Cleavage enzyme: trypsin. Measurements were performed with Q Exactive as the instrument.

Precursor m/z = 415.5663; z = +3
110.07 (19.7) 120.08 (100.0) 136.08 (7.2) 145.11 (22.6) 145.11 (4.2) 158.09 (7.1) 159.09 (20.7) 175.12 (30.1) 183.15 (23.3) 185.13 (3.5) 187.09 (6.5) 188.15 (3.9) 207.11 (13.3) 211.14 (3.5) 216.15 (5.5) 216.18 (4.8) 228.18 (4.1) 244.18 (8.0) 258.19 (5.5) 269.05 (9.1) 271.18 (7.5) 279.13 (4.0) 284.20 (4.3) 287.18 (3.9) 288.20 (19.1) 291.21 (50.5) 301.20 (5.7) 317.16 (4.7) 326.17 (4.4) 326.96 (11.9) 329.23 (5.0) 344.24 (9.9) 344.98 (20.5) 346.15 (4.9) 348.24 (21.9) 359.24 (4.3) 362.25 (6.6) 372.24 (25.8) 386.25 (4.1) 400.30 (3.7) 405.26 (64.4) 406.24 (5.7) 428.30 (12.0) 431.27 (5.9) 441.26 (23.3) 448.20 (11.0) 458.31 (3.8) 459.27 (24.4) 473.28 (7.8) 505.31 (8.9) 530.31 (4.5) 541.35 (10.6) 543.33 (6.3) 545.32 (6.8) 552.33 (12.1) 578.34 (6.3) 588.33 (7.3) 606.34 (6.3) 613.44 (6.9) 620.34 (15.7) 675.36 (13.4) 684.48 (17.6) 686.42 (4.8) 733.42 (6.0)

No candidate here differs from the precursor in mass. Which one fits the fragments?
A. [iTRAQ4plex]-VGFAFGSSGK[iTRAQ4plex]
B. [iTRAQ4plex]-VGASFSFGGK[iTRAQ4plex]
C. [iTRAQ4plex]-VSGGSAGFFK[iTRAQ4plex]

B, which is [iTRAQ4plex]-VGASFSFGGK[iTRAQ4plex].

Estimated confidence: 99%
Assignments:
120.08: imm(F)
145.11: tag ion
216.18: a1
244.18: b1
291.21: y1
301.20: b2
344.24: a3
348.24: y2
372.24: b3
405.26: y3
431.27: a4
441.26: b4-H2O
459.27: b4
552.33: y4
578.34: a5
588.33: b5-H2O
606.34: b5
675.36: b6-H2O